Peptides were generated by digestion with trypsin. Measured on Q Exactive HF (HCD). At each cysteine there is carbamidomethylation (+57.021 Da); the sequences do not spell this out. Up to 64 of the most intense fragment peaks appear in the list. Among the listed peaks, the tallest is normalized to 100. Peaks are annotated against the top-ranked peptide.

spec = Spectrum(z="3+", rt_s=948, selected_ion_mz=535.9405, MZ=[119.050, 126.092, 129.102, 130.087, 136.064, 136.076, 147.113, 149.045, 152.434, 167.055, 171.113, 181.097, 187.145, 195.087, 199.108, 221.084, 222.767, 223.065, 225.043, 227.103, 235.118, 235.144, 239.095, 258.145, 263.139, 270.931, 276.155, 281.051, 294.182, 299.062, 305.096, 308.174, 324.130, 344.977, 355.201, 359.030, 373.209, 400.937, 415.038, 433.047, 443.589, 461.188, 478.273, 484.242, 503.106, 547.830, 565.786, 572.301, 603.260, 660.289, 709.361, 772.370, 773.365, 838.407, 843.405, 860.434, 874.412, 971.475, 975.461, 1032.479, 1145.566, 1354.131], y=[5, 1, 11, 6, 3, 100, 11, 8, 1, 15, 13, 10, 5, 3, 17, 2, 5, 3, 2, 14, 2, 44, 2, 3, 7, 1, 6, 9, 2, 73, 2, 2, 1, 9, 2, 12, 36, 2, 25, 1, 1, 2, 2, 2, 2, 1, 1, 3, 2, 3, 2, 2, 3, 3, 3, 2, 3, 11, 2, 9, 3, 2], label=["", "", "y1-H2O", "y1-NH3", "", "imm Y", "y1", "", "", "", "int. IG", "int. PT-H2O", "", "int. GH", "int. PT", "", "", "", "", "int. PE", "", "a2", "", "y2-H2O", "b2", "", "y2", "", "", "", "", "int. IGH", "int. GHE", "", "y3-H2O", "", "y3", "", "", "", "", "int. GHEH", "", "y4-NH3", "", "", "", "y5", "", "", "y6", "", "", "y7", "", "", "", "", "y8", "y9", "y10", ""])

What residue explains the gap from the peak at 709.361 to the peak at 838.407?
For a gap of 129.046, the match is glutamate (E), with residue mass 129.043.

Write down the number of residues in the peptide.
Length: 14 residues.

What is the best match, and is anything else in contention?
VYPTIGHEHAQPEK - firm

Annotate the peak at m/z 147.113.
m/z 147.113 is identified as y1, representing the last residue (K), charge 1+.

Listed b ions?
b2.

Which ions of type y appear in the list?
y1, y2, y3, y5, y6, y7, y8, y9 and y10.